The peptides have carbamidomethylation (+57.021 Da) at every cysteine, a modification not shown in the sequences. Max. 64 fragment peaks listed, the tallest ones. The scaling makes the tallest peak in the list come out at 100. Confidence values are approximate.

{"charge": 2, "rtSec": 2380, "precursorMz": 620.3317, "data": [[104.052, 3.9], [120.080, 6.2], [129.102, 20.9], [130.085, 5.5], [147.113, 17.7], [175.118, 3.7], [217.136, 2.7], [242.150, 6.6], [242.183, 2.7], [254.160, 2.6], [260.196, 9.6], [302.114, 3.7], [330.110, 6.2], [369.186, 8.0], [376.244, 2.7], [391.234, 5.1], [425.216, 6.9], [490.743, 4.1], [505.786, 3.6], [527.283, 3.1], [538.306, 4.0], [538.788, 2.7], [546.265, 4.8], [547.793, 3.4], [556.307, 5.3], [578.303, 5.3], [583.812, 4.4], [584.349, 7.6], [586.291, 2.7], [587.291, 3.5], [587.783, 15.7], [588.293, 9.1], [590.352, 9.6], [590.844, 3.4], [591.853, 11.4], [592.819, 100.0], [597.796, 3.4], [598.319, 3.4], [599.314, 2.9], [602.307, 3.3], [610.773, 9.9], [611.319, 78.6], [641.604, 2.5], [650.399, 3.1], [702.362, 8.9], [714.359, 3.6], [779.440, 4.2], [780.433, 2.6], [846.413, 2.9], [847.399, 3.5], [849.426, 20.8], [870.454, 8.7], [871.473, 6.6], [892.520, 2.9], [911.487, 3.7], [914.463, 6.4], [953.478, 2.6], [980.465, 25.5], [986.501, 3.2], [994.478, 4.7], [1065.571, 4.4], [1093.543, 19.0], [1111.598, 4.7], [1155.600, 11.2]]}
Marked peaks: 611.319 is precursor-H2O^2+, 980.465 is b(8), 129.102 is y(1)-H2O, 849.426 is b(7), 1093.543 is b(9), 147.113 is y(1), 260.196 is y(2), 702.362 is b(6), 369.186 is b(3), 425.216 is b(7)^2+, 871.473 is y(7), 120.080 is imm. F, 130.085 is y(1)-NH3, 391.234 is y(3), 490.743 is b(8)^2+, 538.306 is y(4), 104.052 is imm. M, 986.501 is y(8), 254.160 is b(2)
Peptide call: RPDYAVFMLK (confident)
Formula: C58H90N14O14S
Calculated mass: 1238.6482 Da
Measured neutral mass: 1238.649 Da
Order taken from the database: R1-P2, Y4-V6

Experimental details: Conditions of this sample: run type: standard. Fragmentation mode: HCD. Origin: chemical peptide synthesis.